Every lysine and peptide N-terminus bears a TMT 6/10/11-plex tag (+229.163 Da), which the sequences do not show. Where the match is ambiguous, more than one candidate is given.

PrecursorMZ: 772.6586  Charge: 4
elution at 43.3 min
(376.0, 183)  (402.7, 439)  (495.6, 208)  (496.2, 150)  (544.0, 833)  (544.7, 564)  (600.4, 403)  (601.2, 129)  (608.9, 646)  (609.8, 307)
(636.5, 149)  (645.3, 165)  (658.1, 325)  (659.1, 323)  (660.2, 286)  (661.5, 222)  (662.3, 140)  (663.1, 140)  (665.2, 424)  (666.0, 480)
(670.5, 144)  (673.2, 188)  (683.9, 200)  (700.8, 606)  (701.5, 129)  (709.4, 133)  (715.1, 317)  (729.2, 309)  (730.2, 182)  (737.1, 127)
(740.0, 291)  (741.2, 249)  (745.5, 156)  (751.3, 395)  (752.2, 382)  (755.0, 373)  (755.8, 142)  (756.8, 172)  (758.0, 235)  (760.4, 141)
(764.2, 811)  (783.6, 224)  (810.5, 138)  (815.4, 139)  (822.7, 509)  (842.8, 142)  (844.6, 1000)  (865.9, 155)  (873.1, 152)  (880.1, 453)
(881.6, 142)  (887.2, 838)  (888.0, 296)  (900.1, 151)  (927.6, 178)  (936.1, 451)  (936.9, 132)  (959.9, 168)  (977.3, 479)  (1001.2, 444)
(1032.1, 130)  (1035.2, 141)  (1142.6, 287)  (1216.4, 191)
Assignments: 608.9 = y10²⁺, 844.6 = y15²⁺, 880.1 = y16²⁺ +A, 1001.2 = y18²⁺ +LE, 758.0 = b11²⁺, 822.7 = b12²⁺ +E, 887.2 = b13²⁺ +E, 1142.6 = b18²⁺, 927.6 = b14-H2O²⁺, 544.7 = y14³⁺ or b6²⁺
Matches:
- KGQEADLEAGGEEVPEAN(deam)GSAGKR | probable
Formula: C121[13C]12H218N33[15N]3O47; Calculated mass: 3086.6089 Da; Intensity explained: 27%; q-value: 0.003; Protein: Cell growth-regulating nucleolar protein (LYAR, Q9NX58); Protein positions: 225-248; Organism: Homo sapiens; Measured neutral mass: 3086.605 Da

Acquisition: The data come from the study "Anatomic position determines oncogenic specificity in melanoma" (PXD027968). Sample species: Homo sapiens. Sample details: strain: WM3918; material: melanoma cells; genotype: CRKL overexpression; extract: anti-V5 immunoprecipitation; multiplexed groups: V5-tagged CRKL bait (6 replicates) and untagged CRKL control (5 replicates). The proteins had been digested by trypsin. The mass spectrometer used was Orbitrap Fusion Lumos, with CID as the fragmentation method. Fragments were measured at unit resolution, so match them within 0.5 m/z.